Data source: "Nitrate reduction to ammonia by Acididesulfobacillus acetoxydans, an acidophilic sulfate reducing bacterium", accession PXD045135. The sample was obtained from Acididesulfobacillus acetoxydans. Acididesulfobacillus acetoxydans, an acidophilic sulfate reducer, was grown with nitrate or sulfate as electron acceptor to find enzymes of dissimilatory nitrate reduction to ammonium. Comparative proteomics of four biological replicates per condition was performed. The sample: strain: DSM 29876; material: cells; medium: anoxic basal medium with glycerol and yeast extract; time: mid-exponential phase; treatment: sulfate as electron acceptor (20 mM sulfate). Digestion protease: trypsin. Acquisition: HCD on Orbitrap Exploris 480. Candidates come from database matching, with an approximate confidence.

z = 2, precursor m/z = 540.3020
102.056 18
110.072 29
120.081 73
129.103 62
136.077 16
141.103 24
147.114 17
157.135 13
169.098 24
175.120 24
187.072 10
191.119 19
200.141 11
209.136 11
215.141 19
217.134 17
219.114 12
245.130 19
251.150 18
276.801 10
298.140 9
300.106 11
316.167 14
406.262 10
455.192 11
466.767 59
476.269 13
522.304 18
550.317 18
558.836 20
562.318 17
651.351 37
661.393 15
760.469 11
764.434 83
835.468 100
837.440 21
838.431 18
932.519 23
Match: FPALELAYR
Confidence in the match: almost certain
PTMs: none | Molecular formula: C52H78N12O13 | Theoretical neutral mass: 1078.5811 Da | Precursor mass error: +7.7 ppm | Intensity explained: 58% | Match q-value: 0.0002 | Taxon: Acididesulfobacillus acetoxydans
Assignments:
- y1, 175.120
- y4, 522.304
- y5, 651.351
- y6, 764.434
- y7, 835.468
- y8, 932.519
- y8++, 466.767
- b2, 245.130
- b3, 316.167
- a2, 217.134
- int(PA-CO), 141.103
- int(PA), 169.098
- imm E, 102.056
- imm F, 120.081
- imm Y, 136.077